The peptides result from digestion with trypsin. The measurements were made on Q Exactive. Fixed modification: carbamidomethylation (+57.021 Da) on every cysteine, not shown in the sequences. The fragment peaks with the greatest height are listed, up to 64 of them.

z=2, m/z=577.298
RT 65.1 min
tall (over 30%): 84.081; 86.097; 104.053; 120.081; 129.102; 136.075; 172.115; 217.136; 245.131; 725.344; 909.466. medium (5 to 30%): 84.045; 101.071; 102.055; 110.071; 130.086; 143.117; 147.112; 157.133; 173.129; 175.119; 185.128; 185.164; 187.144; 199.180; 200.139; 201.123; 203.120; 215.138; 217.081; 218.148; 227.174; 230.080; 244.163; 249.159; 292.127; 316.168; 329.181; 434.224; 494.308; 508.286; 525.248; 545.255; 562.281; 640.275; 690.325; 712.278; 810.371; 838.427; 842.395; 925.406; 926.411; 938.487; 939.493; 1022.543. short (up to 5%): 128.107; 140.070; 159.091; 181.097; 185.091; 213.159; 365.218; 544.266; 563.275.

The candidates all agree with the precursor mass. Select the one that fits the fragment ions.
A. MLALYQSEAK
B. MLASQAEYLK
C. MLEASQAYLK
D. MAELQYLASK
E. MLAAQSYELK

A; MLALYQSEAK.

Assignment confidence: secure
Assigned peaks: [(147.112, "y1"), (218.148, "y2"), (434.224, "y4"), (562.281, "y5"), (725.344, "y6"), (838.427, "y7"), (909.466, "y8"), (1022.543, "y9"), (245.131, "b2"), (316.168, "b3"), (129.102, "y1-H2O"), (130.086, "y1-NH3"), (200.139, "y2-H2O"), (201.123, "y2-NH3"), (329.181, "y3-H2O"), (544.266, "y5-H2O"), (545.255, "y5-NH3"), (217.136, "a2"), (157.133, "int LA-CO"), (185.128, "int LA"), (217.081, "int SE"), (292.127, "int YQ"), (84.045, "imm. E-H2O"), (84.081, "imm. K-NH3"), (86.097, "imm. L/I"), (101.071, "imm. Q"), (102.055, "imm. E"), (104.053, "imm. M"), (136.075, "imm. Y")]